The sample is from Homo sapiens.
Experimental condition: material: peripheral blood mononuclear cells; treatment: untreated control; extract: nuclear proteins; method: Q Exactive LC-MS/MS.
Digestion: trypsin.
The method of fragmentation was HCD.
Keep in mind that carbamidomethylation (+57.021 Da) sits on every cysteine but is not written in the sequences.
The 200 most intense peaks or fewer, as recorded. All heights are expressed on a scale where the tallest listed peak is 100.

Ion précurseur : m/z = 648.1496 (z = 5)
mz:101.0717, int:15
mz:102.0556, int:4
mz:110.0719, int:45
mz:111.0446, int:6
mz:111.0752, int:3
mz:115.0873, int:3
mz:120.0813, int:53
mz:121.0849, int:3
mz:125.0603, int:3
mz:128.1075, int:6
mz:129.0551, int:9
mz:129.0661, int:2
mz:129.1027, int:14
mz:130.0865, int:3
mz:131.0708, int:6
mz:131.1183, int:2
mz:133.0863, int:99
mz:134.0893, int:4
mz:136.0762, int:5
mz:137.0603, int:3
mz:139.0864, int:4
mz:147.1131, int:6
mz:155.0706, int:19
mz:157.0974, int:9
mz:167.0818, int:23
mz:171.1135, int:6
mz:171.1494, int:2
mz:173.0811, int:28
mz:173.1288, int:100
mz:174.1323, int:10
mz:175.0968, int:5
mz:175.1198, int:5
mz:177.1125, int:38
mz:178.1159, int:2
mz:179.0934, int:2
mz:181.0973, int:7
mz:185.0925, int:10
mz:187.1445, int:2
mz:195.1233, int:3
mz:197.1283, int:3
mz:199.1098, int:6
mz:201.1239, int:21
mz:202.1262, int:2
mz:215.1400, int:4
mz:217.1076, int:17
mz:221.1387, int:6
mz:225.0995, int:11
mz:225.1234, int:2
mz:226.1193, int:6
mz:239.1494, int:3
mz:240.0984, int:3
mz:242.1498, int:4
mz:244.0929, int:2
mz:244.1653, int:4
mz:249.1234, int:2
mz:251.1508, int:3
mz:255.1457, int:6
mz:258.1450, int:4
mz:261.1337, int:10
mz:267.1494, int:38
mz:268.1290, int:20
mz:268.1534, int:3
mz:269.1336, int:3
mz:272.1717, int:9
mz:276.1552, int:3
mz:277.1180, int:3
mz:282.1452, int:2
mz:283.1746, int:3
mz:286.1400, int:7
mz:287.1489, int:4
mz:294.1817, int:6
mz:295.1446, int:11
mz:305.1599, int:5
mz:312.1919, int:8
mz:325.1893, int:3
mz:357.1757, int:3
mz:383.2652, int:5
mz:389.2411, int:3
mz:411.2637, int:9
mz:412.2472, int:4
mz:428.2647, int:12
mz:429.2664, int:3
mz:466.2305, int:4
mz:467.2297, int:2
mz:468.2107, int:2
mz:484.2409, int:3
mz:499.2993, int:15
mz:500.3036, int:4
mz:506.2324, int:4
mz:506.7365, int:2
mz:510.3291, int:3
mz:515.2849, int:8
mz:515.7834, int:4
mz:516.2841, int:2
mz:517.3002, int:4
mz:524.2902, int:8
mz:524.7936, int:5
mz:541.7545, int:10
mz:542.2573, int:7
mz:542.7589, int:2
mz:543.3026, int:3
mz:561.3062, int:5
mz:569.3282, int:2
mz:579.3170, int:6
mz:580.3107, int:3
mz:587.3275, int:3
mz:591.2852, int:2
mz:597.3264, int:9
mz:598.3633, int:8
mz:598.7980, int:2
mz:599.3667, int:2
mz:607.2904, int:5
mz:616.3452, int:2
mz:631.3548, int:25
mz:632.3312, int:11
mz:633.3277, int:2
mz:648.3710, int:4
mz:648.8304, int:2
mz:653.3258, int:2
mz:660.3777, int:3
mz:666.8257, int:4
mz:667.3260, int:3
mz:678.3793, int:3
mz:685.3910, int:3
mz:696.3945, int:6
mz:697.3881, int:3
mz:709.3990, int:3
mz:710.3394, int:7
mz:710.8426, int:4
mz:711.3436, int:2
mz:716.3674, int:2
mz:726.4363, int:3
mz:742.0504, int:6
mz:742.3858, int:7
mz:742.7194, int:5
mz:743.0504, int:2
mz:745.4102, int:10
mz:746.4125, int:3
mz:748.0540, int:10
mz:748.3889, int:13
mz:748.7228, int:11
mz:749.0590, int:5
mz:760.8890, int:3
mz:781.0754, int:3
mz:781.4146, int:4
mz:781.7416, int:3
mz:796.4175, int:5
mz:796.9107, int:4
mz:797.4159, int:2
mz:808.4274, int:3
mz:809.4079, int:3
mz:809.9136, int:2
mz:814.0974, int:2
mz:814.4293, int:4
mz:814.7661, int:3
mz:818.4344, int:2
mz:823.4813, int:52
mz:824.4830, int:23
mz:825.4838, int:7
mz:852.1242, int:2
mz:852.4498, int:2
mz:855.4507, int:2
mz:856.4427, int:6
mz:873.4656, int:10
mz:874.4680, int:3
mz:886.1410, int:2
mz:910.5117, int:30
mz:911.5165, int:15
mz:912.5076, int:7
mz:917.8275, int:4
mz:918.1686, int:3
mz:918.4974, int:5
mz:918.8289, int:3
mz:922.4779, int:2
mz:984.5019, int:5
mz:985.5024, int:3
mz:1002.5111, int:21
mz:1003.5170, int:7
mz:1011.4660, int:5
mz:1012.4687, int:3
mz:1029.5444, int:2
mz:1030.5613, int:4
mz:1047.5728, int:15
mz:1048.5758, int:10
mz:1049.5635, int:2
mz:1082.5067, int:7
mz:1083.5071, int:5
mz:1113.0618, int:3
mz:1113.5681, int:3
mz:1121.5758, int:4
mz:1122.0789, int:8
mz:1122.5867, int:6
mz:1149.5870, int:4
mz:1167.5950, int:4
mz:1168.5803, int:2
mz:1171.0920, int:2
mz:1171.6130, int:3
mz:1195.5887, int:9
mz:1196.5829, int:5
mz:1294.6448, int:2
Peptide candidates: {"TVPSTPTLVVPHRTDGFAEAIHSPQVAGVPR": 0.90}
Mods: none; Molecular formula: C144H230N42O43; Calculated monoisotopic mass: 3235.7102 Da; Mass error: +0.4 ppm; Intensity explained: 45%; Protein: Nucleoprotein TPR (TPR, P12270); Residues: 2133-2163; Taxon: Homo sapiens; Observed mass: 3235.712 Da; Order not shown by the fragments: T1-V2, P3-T5, P6-L8, P11-D15, G16-E19, A20-I21, G28-V29
Marked peaks:
101.0717  imm Q
102.0556  imm E
110.0719  imm H
111.0752  imm H 13C
120.0813  imm F
121.0849  imm F 13C
173.1288  a2
174.1323  a2 13C
175.1198  y1
201.1239  b2
202.1262  b2 13C
255.1457  y2-17
268.1290  internal-PST-18
269.1336  internal-PST-18 13C
272.1717  y2
286.1400  internal-PST
294.1817  internal-PTL-18
312.1919  internal-PTL
325.1893  internal-PQV
411.2637  internal-PTLV
412.2472  y8^2
428.2647  y4
429.2664  y4 13C
484.2409  internal-PSTPT
499.2993  y5
500.3036  y5 13C
510.3291  internal-PTLVV
515.2849  y10-18^2
515.7834  y10-18^2 13C
516.2841  y10-18^2 13C2
524.2902  y10^2
524.7936  y10^2 13C
597.3264  internal-PSTPTL
598.3633  y6
599.3667  y6 13C
616.3452  y12^2
709.3990  y7-17
726.4363  y7
748.0540  y21^3
748.3889  y21^3 13C
748.7228  y21^3 13C2
749.0590  y21^3 13C3
781.0754  y22^3
781.4146  y22^3 13C
814.0974  y23^3
814.4293  y23^3 13C
814.7661  y23^3 13C2
818.4344  y16^2
823.4813  y8
824.4830  y8 13C
825.4838  y8 13C2
910.5117  y9
911.5165  y9 13C
917.8275  y26^3
918.1686  y26^3 13C
918.4974  y26^3 13C2
918.8289  y26^3 13C3
1029.5444  y10-18
1030.5613  y10-17
1047.5728  y10
1048.5758  y10 13C
1113.0618  y21-17^2
1113.5681  y21-17^2 13C
1121.5758  y21^2
1122.0789  y21^2 13C
1122.5867  y21^2 13C2